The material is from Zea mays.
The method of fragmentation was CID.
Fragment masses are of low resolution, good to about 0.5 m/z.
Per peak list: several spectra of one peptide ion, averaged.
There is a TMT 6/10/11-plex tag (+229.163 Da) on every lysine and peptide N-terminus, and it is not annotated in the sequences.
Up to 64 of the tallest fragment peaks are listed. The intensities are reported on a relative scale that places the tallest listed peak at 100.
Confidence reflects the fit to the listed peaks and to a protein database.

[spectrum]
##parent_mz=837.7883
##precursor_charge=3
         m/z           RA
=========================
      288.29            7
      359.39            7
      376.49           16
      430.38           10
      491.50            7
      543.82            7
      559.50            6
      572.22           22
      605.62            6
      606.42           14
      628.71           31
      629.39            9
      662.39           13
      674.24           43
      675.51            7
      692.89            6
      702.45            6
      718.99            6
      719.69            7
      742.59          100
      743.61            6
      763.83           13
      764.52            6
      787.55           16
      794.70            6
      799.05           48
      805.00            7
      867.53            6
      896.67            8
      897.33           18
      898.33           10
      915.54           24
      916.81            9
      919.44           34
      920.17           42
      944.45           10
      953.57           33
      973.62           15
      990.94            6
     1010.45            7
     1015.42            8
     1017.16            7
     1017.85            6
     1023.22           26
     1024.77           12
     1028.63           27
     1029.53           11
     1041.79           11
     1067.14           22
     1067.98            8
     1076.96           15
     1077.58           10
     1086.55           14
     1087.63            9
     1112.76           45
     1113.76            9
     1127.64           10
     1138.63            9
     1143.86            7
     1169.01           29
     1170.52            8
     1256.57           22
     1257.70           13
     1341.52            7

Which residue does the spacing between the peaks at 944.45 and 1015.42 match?
Observed 70.97, residue mass 71.04, matched to alanine (A).

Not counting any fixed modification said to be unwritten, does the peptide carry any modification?
Nope.

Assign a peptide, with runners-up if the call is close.
EVEDLEAAGIQVIQIDEAALR
Conf.: 99%

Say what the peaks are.
288.29 -> y2 | 430.38 -> y4 | 628.71 -> y11^2+ or b10^2+ | 674.24 -> y6 | 692.89 -> b11^2+ | 702.45 -> b4 | 742.59 -> b12^2+ | 787.55 -> y7 | 799.05 -> b13^2+ | 896.67 -> y17-18^2+ | 915.54 -> y8 | 919.44 -> b15^2+ | 944.45 -> b6 | 1010.45 -> y9-18 | 1015.42 -> b7 | 1028.63 -> y9 | 1029.53 -> y9 M+1 | 1041.79 -> b17^2+ | 1076.96 -> y20^2+ or b18^2+ | 1086.55 -> b8 | 1087.63 -> b8 M+1 | 1112.76 -> b19^2+ | 1127.64 -> y10 | 1169.01 -> b20^2+ | 1256.57 -> b10 | 1257.70 -> b10 M+1

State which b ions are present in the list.
b4, b6, b7, b8, b10, b11, b12, b13, b15, b17, b19 and b20.